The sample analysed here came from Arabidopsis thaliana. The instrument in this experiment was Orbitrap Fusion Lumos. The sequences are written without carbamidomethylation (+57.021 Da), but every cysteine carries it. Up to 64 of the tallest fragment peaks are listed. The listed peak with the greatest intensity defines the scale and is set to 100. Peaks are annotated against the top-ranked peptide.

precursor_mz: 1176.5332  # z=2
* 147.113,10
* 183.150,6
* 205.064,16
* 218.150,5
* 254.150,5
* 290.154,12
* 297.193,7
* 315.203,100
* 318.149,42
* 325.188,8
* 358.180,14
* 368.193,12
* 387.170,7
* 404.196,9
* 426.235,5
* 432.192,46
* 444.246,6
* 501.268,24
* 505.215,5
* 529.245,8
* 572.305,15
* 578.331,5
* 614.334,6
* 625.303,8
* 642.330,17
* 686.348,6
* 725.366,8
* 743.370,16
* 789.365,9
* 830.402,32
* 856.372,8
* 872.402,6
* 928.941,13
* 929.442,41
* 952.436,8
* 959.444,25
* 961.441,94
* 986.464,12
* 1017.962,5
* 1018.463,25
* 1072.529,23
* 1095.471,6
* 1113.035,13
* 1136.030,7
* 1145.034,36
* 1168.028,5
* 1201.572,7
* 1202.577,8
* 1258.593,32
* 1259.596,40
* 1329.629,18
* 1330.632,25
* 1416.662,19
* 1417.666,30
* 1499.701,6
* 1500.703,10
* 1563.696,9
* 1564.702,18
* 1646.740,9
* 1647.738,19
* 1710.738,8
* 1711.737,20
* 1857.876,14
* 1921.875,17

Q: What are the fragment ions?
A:
147.113 → y1
205.064 → b2
218.150 → y2
254.150 → b3-CH4SO
290.154 → a3
297.193 → y3-H2O
315.203 → y3
318.149 → b3
325.188 → INP internal
358.180 → PIM[+15.9949] internal
368.193 → b4-CH4SO
404.196 → a4
426.235 → y4-H2O
432.192 → b4
444.246 → y4
501.268 → y5
505.215 → PIM[+15.9949]M[+15.9949] internal
529.245 → b5
572.305 → y6
578.331 → b6-CH4SO
614.334 → a6
625.303 → b6-NH3
642.330 → b6
686.348 → y7
725.366 → y8-H2O
743.370 → y8
789.365 → b7
830.402 → y9
872.402 → b8-CH4SO
959.444 → y10
1017.962 → y20++
1072.529 → y11
1168.028 → precursor-NH3++
1201.572 → y12
1202.577 → y12 isotope
1258.593 → y13
1259.596 → y13 isotope
1329.629 → y14
1330.632 → y14 isotope
1416.662 → y15
1417.666 → y15 isotope
1499.701 → y16-CH4SO
1500.703 → y16-CH4SO isotope
1563.696 → y16
1646.740 → y17-CH4SO
1710.738 → y17

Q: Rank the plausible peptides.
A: M[+15.9949]GINPIM[+15.9949]M[+15.9949]SAGELESGNAGEPAK - very high

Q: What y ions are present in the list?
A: y1, y2, y3, y4, y5, y6, y7, y8, y9, y10, y11, y12, y13, y14, y15, y16, y17 and y20.

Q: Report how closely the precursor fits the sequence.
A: Theoretical m/z = 1176.5294, thus error = +3.2 ppm.

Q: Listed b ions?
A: b2, b3, b4, b5, b6 and b7.

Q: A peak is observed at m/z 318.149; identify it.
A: The annotation at m/z 318.149 is b3, which stands for the first 3 residues (MGI), charge 1+.